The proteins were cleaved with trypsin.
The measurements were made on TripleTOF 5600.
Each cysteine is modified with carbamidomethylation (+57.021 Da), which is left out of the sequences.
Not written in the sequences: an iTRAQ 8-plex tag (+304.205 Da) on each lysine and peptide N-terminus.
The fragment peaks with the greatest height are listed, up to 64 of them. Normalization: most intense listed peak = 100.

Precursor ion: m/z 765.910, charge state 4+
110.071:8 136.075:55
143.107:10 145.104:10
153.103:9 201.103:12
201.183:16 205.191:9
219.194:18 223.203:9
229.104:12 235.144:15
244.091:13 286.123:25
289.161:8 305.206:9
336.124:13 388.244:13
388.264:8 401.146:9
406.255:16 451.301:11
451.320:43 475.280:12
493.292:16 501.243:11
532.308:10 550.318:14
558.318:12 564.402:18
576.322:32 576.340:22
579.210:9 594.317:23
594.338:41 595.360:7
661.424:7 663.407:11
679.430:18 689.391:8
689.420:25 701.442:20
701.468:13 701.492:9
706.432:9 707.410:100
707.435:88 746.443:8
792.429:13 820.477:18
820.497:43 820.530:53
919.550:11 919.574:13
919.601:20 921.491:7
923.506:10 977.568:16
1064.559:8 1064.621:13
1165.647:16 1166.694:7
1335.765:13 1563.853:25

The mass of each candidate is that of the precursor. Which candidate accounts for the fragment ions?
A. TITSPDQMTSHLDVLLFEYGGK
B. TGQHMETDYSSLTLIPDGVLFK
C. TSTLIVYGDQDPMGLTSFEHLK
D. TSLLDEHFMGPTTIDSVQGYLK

C fits best.

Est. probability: 0.99
Fragment matches: 110.07 = H immonium, 136.08 = Y immonium, 244.09 = DQ internal, 286.12 = PMG internal, 401.15 = DPMG internal, 406.26 = b1, 451.32 = y1, 475.28 = b2-H2O, 493.29 = b2, 564.40 = y2, 576.32 = b3-H2O, 594.34 = b3, 679.43 = a4, 689.42 = b4-H2O, 701.47 = y3, 707.44 = b4, 820.50 = b5, 919.57 = b6, 977.57 = y5, 1064.62 = y6, 1165.65 = y7, 1335.77 = y9, 1563.85 = y11